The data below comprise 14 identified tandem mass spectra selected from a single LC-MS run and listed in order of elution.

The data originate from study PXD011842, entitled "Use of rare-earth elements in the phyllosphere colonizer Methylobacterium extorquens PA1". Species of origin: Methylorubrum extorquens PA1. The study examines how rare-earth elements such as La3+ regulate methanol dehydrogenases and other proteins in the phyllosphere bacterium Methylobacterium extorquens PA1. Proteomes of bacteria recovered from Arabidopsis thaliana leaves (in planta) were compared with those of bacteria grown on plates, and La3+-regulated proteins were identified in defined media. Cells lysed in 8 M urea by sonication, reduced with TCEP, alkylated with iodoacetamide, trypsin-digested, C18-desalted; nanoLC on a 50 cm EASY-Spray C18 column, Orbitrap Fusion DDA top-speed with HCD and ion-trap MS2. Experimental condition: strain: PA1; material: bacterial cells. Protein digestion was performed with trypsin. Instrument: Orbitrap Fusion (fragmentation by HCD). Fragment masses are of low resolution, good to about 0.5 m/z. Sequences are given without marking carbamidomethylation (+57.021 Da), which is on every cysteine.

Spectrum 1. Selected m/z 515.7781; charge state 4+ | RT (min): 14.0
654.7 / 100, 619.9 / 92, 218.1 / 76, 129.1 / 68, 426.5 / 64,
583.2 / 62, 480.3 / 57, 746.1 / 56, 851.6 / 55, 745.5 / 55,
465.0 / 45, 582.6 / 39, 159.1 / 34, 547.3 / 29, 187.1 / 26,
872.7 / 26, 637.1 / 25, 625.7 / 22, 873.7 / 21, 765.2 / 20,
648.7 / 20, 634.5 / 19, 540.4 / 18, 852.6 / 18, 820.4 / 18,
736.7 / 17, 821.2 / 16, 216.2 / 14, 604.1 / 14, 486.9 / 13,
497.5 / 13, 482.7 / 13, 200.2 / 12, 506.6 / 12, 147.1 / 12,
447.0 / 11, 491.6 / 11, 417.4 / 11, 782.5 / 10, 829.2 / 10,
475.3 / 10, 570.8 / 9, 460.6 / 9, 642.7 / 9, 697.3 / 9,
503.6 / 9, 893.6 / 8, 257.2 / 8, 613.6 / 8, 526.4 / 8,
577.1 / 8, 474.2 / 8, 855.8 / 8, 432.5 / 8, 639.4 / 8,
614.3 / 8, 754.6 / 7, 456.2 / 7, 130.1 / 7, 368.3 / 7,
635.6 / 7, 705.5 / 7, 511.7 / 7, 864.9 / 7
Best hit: VSQGAKPGEGGQLPGHKVDAK
P(correct): 0.99
Theoretical neutral mass: 2059.0811 Da
Ion assignments:
129.1 → y1-H2O+
147.1 → y1+
159.1 → a2+
187.1 → b2+
200.2 → y2-H2O+
218.1 → y2+
426.5 → y8++
456.2 → b10++
465.0 → y14+++
497.5 → y15+++
547.3 → y10++
604.1 → y12++
625.7 → y19+++
654.7 → y20+++
697.3 → y6+
745.5 → y15++
754.6 → y7+
851.6 → y8+
852.6 → y8+ M+1

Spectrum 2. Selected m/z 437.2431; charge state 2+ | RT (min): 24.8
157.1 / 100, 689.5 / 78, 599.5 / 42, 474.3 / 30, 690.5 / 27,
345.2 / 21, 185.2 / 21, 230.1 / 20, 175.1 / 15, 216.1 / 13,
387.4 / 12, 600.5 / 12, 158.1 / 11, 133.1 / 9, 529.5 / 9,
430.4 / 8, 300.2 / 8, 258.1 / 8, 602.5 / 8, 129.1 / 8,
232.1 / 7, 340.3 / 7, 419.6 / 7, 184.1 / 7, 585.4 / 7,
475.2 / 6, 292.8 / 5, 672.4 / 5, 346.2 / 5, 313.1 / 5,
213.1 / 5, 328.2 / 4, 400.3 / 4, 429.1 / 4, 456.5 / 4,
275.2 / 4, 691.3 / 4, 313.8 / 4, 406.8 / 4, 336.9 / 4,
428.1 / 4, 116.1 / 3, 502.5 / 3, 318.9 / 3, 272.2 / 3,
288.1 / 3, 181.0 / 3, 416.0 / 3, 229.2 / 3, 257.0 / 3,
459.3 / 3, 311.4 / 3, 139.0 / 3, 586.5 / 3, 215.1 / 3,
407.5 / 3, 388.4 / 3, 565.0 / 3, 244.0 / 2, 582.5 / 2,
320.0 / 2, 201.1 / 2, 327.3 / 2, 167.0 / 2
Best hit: AISQELGR
P(correct): 0.99
Theoretical neutral mass: 872.4716 Da
Ion assignments:
157.1 → a2+ or y1-H2O+
175.1 → y1+
185.2 → b2+
232.1 → y2+
272.2 → b3+
328.2 → y3-NH3+
345.2 → y3+
400.3 → b4+
474.3 → y4+
475.2 → y4+ M+1
585.4 → y5-NH3+
586.5 → y5-NH3+ M+1
602.5 → y5+
689.5 → y6+
690.5 → y6+ M+1

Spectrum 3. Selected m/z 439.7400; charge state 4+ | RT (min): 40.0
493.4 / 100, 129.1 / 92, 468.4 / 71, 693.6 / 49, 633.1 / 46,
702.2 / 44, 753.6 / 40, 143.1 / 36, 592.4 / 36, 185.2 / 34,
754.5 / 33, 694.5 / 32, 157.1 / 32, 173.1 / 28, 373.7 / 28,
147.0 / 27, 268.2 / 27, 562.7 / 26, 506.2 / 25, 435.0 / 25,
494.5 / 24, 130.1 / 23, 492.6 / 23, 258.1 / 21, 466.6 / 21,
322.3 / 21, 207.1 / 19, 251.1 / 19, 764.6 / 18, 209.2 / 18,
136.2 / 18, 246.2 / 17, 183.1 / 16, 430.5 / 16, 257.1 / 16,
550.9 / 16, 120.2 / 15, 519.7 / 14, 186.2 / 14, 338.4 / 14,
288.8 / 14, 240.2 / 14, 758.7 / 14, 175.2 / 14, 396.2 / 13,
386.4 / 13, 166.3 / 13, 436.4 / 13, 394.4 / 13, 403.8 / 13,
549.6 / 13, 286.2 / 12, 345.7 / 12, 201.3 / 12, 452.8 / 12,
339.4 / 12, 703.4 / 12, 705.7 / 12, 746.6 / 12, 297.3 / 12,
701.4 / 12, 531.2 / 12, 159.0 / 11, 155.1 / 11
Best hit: AGIIHAGVGKVSFDEQK
P(correct): 0.99
Theoretical neutral mass: 1754.9315 Da
Ion assignments:
120.2 → imm. F
129.1 → b2+
468.4 → y13+++
492.6 → b5+
493.4 → b11-H2O++
519.7 → y9++
633.1 → y12++
753.6 → y6+

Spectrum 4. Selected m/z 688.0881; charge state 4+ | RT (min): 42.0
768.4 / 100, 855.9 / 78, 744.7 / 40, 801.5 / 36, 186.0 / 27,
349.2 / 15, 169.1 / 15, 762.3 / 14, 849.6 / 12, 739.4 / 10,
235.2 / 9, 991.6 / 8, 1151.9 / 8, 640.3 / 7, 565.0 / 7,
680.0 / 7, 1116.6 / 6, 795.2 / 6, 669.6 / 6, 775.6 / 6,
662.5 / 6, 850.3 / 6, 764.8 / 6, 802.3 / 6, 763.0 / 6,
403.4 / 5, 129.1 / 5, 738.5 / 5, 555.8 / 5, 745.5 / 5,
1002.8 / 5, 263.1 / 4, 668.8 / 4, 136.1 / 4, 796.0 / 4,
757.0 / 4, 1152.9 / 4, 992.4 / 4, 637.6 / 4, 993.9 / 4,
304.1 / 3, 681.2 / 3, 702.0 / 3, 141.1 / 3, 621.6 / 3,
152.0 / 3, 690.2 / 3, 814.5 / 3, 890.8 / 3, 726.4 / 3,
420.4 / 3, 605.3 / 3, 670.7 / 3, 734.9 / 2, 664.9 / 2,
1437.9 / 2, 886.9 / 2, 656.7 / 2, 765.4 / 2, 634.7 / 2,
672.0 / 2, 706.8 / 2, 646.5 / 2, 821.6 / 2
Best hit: GQYVAGAVSGRPVESYHTDLGSNAASR
P(correct): 0.99
Theoretical neutral mass: 2748.3216 Da
Ion assignments:
136.1 → imm. Y
169.1 → b2-NH3+
186.0 → b2+
349.2 → b3+
565.0 → y11++
605.3 → y6+
646.5 → y12++
662.5 → y7+
690.2 → y13++
744.7 → y22+++
762.3 → y23-H2O+++
768.4 → y23+++
775.6 → y8+
801.5 → y24+++
849.6 → y25-H2O+++
991.6 → y10+
1002.8 → y19++
1151.9 → y23++

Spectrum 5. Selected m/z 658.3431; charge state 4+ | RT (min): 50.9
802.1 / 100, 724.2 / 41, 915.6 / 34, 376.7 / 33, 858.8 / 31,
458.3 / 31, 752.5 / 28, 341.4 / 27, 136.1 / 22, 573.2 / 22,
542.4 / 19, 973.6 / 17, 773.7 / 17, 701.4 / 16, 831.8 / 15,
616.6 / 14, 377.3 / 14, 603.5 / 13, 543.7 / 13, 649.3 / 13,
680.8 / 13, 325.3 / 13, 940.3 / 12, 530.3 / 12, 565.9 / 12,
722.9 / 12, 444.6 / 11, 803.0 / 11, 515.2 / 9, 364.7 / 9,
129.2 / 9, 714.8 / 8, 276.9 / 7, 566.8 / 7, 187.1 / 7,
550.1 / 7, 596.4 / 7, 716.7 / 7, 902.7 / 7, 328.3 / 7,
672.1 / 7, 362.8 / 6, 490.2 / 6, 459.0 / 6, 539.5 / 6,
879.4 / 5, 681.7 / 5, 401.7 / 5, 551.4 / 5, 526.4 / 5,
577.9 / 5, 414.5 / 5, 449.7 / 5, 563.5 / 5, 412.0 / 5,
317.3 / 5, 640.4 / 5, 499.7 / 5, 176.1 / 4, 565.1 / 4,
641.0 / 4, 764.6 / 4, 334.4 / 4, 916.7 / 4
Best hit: LRPDQAAYIGVSQTGPFKPEHYR
P(correct): 0.99
Theoretical neutral mass: 2629.3401 Da
Ion assignments:
136.1 → imm. Y
341.4 → b6++
376.7 → b7++
458.3 → b8++ or y3-NH3+
515.2 → b9++
543.7 → b10++
565.9 → y9++
616.6 → y10++
680.8 → y11++
701.4 → y5+
724.2 → y12++
752.5 → b7+
773.7 → y13++
802.1 → y14++
858.8 → y15++
915.6 → b8+
916.7 → b8+ M+1
940.3 → y16++

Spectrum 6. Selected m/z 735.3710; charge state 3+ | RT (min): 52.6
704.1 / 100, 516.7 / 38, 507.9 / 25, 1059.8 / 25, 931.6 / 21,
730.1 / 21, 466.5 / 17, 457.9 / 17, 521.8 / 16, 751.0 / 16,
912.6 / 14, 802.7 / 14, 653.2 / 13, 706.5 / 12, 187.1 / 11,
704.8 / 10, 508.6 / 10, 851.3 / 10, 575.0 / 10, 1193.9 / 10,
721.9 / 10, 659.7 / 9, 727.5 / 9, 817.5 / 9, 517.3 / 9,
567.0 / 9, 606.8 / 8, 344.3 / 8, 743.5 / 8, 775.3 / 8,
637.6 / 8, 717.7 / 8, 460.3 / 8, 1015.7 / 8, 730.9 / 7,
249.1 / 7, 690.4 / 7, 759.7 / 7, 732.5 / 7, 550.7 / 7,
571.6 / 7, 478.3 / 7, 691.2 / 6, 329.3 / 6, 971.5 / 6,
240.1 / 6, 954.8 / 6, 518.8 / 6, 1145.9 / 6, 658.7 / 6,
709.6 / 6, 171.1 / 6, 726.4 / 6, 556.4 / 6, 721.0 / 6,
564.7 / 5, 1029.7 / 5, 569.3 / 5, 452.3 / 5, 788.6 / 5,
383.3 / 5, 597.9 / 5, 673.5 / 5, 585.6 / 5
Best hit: TERADLMNTIQEDVNKQAK
P(correct): 0.98
Theoretical neutral mass: 2203.0903 Da
Ion assignments:
329.3 → y3-NH3+
466.5 → b8++ or y8++
507.9 → b9-H2O++
516.7 → b9++
556.4 → b5-NH3+
606.8 → y16+++
802.7 → y7+
817.5 → b7+
931.6 → y8+ or b8+
1029.7 → b18++
1059.8 → y9+
1145.9 → b10+

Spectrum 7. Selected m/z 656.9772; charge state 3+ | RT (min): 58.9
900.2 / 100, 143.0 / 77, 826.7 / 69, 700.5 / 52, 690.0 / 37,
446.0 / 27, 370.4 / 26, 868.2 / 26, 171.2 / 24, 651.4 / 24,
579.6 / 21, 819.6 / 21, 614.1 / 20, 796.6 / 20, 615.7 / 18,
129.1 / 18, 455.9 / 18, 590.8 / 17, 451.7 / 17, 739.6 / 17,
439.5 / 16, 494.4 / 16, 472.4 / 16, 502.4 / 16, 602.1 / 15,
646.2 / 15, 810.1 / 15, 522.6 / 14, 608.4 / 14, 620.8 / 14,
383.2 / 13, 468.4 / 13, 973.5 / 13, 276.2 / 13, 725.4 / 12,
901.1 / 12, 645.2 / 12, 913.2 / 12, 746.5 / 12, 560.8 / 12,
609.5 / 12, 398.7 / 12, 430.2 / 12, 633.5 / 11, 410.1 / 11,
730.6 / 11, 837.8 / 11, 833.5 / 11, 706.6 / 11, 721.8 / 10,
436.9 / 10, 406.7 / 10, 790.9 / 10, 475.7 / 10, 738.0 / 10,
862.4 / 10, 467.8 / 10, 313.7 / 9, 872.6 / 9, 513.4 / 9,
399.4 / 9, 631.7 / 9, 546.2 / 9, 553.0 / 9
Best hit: AVM[Oxidation]CLREPSLGPCFGMK
P(correct): 0.90
Theoretical neutral mass: 1967.9090 Da
Ion assignments:
171.2 → b2+
651.4 → precursor-H2O+++
690.0 → y12++
739.6 → y6+
746.5 → y13++
796.6 → y7+
826.7 → y14++
900.2 → y15++
973.5 → b8+

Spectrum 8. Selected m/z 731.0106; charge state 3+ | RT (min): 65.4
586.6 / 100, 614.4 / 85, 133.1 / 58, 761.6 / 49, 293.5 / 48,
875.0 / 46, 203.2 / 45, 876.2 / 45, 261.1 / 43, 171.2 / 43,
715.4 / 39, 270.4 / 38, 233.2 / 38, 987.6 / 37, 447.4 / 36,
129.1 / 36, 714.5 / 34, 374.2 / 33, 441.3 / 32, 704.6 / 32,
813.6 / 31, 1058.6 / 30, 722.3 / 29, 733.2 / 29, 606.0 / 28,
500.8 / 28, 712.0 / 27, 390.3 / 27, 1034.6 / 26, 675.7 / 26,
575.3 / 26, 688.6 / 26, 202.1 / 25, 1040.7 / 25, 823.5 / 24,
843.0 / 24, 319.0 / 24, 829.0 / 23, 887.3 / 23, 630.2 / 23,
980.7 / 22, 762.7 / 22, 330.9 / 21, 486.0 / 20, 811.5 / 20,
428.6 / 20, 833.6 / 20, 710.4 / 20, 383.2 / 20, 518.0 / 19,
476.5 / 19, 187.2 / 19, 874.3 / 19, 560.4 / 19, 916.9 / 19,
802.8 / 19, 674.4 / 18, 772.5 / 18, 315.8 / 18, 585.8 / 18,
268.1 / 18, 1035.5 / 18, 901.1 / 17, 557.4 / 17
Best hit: FIIGEPSDQAVCCGAPVADGK
P(correct): 0.99
Theoretical neutral mass: 2190.0085 Da
Ion assignments:
233.2 → a2+
261.1 → b2+
374.2 → b3+
390.3 → y4+
518.0 → y10++
560.4 → b5+
586.6 → y6+
714.5 → y8+
843.0 → b16-H2O++
987.6 → b9+
1034.6 → y10+
1035.5 → y10+ M+1
1058.6 → b10+

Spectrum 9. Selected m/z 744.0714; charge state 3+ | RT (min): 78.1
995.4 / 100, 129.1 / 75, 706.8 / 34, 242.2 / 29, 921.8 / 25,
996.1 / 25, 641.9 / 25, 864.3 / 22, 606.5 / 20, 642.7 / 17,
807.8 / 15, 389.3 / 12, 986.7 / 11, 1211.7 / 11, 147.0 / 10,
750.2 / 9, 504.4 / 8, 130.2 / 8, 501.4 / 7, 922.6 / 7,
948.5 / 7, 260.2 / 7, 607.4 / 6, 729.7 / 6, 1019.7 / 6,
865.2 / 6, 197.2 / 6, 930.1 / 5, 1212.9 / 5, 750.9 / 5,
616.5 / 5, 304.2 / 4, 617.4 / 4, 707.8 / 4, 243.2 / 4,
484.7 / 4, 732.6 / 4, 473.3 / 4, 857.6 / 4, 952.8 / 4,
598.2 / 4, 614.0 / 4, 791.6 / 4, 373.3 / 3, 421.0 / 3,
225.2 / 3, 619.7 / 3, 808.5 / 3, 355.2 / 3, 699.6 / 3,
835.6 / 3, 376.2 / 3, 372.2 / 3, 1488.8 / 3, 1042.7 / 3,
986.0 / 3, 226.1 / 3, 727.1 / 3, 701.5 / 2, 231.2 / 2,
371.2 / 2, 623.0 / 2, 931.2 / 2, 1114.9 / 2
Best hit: LKFDLDTDAPQEKLDQLLK
P(correct): 0.99
Theoretical neutral mass: 2229.1893 Da
Ion assignments:
129.1 → y1-H2O+
147.0 → y1+
225.2 → b2-NH3+
242.2 → b2+
260.2 → y2+
355.2 → y3-H2O+
373.3 → y3+
389.3 → b3+
501.4 → y4+
504.4 → b4+
606.5 → y10++
616.5 → y5+
617.4 → b5+
623.0 → b11++
641.9 → y11++
699.6 → y12++
706.8 → y18+++
732.6 → b6+
750.2 → y13++
807.8 → y14++ or b14++
857.6 → y7+
864.3 → y15++
921.8 → y16++
948.5 → b8+
986.7 → y8+
995.4 → y17++
1019.7 → b9+
1042.7 → b18++
1211.7 → y10+
1212.9 → y10+ M+1

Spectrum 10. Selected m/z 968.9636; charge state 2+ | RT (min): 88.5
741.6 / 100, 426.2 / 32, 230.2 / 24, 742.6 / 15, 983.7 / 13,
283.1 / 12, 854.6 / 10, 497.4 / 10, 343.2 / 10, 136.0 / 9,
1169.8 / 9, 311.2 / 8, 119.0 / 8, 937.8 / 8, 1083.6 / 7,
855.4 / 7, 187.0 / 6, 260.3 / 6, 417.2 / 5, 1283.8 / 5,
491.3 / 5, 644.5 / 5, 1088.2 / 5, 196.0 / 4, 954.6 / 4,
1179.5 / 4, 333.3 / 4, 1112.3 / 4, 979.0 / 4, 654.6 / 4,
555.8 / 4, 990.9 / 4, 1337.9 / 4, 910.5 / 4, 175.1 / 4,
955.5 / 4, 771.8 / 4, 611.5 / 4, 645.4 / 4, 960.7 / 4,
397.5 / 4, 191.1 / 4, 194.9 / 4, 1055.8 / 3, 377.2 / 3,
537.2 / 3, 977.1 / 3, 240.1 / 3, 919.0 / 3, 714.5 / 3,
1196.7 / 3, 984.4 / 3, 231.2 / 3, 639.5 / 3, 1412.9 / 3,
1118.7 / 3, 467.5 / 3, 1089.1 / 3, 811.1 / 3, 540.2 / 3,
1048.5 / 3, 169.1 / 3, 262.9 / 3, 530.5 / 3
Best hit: YFDVENWELPGGIQNR
P(correct): 0.99
Theoretical neutral mass: 1935.9115 Da
Ion assignments:
283.1 → a2+
311.2 → b2+
426.2 → b3+
497.4 → a4+
530.5 → y4+
644.5 → y6+
654.6 → b5+
741.6 → y7+
742.6 → y7+ M+1
854.6 → y8+
855.4 → y8+ M+1
954.6 → b7+
983.7 → y9+
1083.6 → b8+
1169.8 → y10+
1196.7 → b9+
1283.8 → y11+
1412.9 → y12+

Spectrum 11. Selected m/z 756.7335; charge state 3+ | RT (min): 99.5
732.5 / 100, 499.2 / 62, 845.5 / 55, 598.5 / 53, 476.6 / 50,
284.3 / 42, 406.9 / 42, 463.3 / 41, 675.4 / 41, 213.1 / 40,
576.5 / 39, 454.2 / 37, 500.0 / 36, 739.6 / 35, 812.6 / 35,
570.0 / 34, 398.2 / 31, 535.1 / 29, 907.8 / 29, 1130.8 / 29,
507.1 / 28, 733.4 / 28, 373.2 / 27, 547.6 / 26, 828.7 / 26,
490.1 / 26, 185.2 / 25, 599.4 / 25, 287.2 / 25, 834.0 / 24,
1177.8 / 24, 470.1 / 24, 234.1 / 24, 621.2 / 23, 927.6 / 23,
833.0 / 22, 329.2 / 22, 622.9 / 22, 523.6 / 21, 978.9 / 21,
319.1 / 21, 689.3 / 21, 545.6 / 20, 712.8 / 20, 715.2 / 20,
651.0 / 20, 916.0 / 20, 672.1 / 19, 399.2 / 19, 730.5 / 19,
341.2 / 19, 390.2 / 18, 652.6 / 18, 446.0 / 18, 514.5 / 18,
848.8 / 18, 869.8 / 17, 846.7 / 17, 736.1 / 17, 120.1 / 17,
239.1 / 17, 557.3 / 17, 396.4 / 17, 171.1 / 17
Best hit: QSSEIGPLLAAAGEVIGQANQSK
P(correct): 0.98
Theoretical neutral mass: 2267.1757 Da
Ion assignments:
476.6 → y4+
499.2 → b10++
545.6 → b5+
547.6 → y5+
570.0 → b12++
598.5 → b13++
675.4 → y6+
712.8 → b15++
732.5 → y7+
733.4 → y7+ M+1
812.6 → b8+
834.0 → y17++
845.5 → y8+
846.7 → y8+ M+1
927.6 → y9-NH3+
1130.8 → y11+
1177.8 → b13-H2O+

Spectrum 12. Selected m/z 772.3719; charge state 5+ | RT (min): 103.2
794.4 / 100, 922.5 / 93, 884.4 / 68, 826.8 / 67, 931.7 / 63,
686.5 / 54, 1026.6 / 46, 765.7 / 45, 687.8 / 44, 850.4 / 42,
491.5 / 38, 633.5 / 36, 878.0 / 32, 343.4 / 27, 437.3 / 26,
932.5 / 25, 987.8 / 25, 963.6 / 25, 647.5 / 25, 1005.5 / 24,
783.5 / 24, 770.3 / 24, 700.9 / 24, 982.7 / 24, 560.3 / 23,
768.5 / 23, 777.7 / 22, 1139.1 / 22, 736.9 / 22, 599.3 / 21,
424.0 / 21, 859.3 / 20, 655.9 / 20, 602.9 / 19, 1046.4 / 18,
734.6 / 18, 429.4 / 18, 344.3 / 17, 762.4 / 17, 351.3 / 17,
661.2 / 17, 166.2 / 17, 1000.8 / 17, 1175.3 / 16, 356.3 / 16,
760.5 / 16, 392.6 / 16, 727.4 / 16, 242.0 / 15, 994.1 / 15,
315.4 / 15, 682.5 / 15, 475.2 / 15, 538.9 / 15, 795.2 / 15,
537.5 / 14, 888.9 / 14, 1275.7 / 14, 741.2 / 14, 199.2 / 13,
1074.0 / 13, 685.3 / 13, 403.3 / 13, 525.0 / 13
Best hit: VM[Oxidation]RPGEPPTLDTAEAMFHSLFFDSERYDLSAVGR
P(correct): 0.90
Theoretical neutral mass: 3856.8189 Da
Ion assignments:
166.2 → y3++
403.3 → b3+
491.5 → b9++
655.9 → b12++
686.5 → b6+
783.5 → b7+ or y20+++
826.8 → y21+++
850.4 → y22+++
931.7 → y16++
963.6 → b9-H2O+
1139.1 → y19++

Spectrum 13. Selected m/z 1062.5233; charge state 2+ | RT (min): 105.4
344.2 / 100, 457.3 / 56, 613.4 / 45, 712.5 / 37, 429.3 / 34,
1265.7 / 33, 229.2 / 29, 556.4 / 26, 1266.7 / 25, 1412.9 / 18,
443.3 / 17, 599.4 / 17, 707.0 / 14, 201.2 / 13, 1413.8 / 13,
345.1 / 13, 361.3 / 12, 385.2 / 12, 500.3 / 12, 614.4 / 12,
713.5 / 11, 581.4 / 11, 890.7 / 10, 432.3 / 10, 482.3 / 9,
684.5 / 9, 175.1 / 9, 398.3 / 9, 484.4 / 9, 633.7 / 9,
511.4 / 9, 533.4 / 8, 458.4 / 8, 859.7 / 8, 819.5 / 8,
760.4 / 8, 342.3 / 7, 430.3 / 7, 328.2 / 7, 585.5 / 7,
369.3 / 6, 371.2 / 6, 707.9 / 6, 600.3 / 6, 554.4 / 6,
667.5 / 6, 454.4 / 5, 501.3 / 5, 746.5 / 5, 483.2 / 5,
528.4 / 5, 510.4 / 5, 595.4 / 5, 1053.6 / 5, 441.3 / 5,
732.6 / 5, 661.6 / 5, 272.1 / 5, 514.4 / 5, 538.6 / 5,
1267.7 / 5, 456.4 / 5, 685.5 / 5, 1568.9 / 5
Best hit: DLDIVGVFPDYASAQTAWR
P(correct): 0.99
Theoretical neutral mass: 2123.0324 Da
Ion assignments:
175.1 → y1+
201.2 → a2+
229.2 → b2+
344.2 → b3+
361.3 → y2+
429.3 → a4+
432.3 → y3+
457.3 → b4+
458.4 → b4+ M+1
528.4 → a5+
533.4 → y4+
556.4 → b5+
585.5 → a6+
595.4 → b6-H2O+
613.4 → b6+
614.4 → b6+ M+1
633.7 → y11++
661.6 → y5+
684.5 → a7+
707.0 → y12++
712.5 → b7+
713.5 → b7+ M+1
732.6 → y6+
819.5 → y7+
859.7 → b8+
890.7 → y8+
1265.7 → y11+
1266.7 → y11+ M+1
1412.9 → y12+
1413.8 → y12+ M+1
1568.9 → y14+

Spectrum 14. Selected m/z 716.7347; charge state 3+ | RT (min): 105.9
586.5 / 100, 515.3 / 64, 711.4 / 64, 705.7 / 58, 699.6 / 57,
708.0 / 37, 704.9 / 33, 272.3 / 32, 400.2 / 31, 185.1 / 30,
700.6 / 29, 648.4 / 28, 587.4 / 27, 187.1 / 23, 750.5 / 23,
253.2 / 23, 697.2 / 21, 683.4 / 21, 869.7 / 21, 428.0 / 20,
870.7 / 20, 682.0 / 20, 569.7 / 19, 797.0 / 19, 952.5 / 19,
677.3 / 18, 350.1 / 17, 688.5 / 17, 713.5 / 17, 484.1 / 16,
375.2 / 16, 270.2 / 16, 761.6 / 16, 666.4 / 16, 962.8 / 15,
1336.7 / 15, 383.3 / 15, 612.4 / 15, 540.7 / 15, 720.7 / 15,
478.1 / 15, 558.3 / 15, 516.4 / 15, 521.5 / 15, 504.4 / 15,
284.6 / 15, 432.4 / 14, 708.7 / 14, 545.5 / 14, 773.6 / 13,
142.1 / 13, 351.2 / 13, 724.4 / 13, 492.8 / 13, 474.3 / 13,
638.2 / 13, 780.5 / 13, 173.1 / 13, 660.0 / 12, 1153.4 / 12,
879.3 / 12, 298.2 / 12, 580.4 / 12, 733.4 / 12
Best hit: LALLGPNALVGEMGILADQPR
P(correct): 0.99
Theoretical neutral mass: 2147.1773 Da
Ion assignments:
185.1 → b2+
270.2 → a3+
272.3 → y2+
298.2 → b3+
383.3 → y3-NH3+ or a4+
400.2 → y3+
515.3 → y4+
516.4 → y4+ M+1
586.5 → y5+
587.4 → y5+ M+1
660.0 → b14-H2O++
699.6 → y6+
700.6 → y6+ M+1
733.4 → b8-NH3+
750.5 → b8+
869.7 → y8+ or y17++
962.8 → b10+
1336.7 → b14+